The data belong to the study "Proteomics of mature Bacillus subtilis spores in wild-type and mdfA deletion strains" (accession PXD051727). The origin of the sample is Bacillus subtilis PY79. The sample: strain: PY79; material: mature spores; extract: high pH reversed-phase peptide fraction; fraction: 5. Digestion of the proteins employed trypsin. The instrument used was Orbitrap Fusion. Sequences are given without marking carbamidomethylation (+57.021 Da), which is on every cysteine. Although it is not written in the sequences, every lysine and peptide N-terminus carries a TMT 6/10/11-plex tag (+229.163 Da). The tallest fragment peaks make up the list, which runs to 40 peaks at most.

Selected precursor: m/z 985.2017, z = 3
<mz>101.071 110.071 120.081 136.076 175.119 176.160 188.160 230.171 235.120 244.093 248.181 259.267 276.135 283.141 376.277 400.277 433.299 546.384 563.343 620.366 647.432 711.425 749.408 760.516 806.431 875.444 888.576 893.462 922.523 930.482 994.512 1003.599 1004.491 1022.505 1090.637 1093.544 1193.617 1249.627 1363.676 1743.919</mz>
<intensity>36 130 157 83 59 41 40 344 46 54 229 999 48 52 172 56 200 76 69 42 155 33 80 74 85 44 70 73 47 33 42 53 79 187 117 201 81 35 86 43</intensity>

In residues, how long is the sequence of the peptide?
It contains 24 residues.

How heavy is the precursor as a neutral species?
2952.583 Da, from (m/z − 1.00728) × 3.

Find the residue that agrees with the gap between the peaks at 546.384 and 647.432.
The spacing of 101.048 matches threonine (T), whose residue mass is 101.048.

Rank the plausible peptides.
GIYGEGSEAVGNIFQISNQITLGK
Confidence in the match: high
Alternatives: none

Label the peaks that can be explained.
{"Imm-Q": 101.071, "Imm-F": 120.081, "Imm-Y": 136.076, "tag ion": 230.171, "internal-GEG": 244.093, "internal-FQ": 276.135, "y1": 376.277, "b2": 400.277, "y2": 433.299, "y3": 546.384, "b3": 563.343, "b4": 620.366, "y4": 647.432, "b5": 749.408, "y5": 760.516, "b6": 806.431, "b7-H2O": 875.444, "y6": 888.576, "b7": 893.462, "a8": 994.512, "b8-H2O": 1004.491, "b8": 1022.505, "b9": 1093.544, "b11": 1249.627, "b12": 1363.676}

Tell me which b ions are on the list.
b2, b3, b4, b5, b6, b7, b8, b9, b11 and b12.

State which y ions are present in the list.
y1, y2, y3, y4, y5 and y6.

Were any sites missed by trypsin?
None.

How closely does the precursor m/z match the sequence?
Expected m/z 985.2060; deviation -4.4 ppm.